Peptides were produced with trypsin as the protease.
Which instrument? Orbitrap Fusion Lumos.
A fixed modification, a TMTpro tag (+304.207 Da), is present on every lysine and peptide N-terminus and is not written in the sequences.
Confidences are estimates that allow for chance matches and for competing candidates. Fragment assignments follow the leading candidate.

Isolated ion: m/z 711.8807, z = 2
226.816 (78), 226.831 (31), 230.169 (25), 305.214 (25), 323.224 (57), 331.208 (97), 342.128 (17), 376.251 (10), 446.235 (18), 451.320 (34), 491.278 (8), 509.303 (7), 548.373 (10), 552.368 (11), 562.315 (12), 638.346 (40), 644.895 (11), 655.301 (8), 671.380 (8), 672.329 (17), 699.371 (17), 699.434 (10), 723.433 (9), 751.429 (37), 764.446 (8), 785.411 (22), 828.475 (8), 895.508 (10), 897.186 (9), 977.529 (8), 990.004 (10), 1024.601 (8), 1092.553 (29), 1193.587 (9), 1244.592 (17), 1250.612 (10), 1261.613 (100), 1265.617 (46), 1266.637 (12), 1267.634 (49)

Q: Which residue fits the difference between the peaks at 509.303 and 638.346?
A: The observed gap, 129.043, agrees with the residue mass of glutamate (E), 129.043.

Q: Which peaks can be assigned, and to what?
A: whole tag = 305.21 | y3 = 331.21 | PED internal = 342.13 | y4 = 446.24 | b2 = 509.30 | b3 = 638.35 | y6-NH3 = 655.30 | y6 = 672.33 | a4 = 723.43 | b4 = 751.43 | y7 = 785.41 | b6 = 977.53 | b7 = 1092.55

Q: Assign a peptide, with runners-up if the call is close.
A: GFELPEDVGR
ID confidence: 0.99